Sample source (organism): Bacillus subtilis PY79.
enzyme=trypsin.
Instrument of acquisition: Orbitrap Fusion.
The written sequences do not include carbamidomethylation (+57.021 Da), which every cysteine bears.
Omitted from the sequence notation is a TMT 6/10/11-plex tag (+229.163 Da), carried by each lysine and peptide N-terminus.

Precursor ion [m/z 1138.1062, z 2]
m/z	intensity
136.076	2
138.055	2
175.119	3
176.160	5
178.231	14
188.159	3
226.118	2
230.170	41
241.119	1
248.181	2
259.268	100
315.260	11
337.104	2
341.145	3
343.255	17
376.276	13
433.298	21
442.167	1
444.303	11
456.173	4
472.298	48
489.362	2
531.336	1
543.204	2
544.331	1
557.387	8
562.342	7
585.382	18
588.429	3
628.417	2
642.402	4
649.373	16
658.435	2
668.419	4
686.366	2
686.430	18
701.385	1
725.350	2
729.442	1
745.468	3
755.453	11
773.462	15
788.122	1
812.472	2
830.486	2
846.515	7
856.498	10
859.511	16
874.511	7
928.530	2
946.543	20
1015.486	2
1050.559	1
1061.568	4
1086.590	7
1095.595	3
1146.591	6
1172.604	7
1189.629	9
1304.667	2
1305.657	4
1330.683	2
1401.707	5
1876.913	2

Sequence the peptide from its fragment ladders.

Precursor m/z 1138.1062, charge 2+, neutral mass 2274.198 Da.

Start at 19.018 (water plus a proton) and follow the y series from the C-terminus:
y1 376.276: +357.258 = K(+229.16)
y2 433.298: +57.022 = G
y3 562.342: +129.044 = E
y4 649.373: +87.031 = S
y6 859.511: +210.138 = a mass that would fit L/I + P
y7 946.543: +87.032 = S
y8 1061.568: +115.025 = D
y9 1189.629: +128.061 = Q
y10 1304.667: +115.038 = maybe D
y11 1401.707: +97.040 = P
MH+ - last y ion: 873.50 = a stretch that the mass alone does not identify

Stepping through the b ions from the N-terminus, beginning from a proton (1.007):
b1 343.255: +342.248 = L/I with the terminal +229.16
b2 472.298: +129.043 = E
b3 585.382: +113.084 = L/I
b4 686.430: +101.048 = T
b5 773.462: +87.032 = S
b6 874.511: +101.049 = T
b8 1086.590: +212.079 = a mass that would fit D + P

The steps fix LELTSTP(115.038 Da)QDS(210.138 Da)SEGK, where a mass stands for residues that they leave open. Read L as L or I.

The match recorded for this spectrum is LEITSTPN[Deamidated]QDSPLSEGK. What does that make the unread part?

Gap 115.038 -> N[Deamidated] (115.027)
Gap 210.138 -> PL (210.137)
Its calculated mass is 2274.200 Da, and the precursor gives 2274.198.

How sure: high, 99%
Fragment annotation: 376.28 is y1 | 433.30 is y2 | 562.34 is y3 | 649.37 is y4 | 859.51 is y6 | 946.54 is y7 | 1061.57 is y8 | 1189.63 is y9 | 1304.67 is y10 | 1401.71 is y11 | 343.26 is b1 | 472.30 is b2 | 585.38 is b3 | 686.43 is b4 | 773.46 is b5 | 874.51 is b6 | 1086.59 is b8 | 544.33 is y3-H2O | 928.53 is y7-H2O | 1172.60 is y9-NH3 | 668.42 is b4-H2O | 755.45 is b5-H2O | 856.50 is b6-H2O | 315.26 is a1 | 444.30 is a2 | 557.39 is a3 | 658.44 is a4 | 745.47 is a5 | 846.52 is a6 | 341.15 is internal PN[Deamidated]Q | 456.17 is internal PN[Deamidated]QD | 543.20 is internal PN[Deamidated]QDS | 230.17 is tag ion